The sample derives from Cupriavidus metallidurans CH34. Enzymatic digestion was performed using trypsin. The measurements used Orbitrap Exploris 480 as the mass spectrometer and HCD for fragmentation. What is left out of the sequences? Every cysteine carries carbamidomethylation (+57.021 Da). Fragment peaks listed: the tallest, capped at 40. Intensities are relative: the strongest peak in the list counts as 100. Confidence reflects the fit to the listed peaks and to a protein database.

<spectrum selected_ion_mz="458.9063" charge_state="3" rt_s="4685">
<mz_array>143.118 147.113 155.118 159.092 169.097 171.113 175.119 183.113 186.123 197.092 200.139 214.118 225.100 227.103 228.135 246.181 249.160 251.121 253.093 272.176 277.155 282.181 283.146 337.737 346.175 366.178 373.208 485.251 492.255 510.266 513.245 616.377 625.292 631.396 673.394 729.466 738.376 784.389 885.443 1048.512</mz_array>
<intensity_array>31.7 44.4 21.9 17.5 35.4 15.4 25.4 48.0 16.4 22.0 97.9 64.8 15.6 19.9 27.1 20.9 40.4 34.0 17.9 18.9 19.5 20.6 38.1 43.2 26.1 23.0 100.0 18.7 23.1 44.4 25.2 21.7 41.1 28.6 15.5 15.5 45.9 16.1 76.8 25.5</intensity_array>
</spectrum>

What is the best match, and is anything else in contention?
1. VNLYFLDHPEK	firm, 99%

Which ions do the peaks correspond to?
147.11: y1; 186.12: a2; 197.09: b2-17; 214.12: b2; 366.18: internal LDH; 373.21: y3; 492.26: y4-18; 510.27: y4; 513.25: internal FLDH; 625.29: y5; 738.38: y6; 885.44: y7; 1048.51: y8

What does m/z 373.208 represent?
The peak at m/z 373.208 is the ion y3, which here means the last 3 residues (PEK), charge 1+.

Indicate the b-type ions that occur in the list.
b2.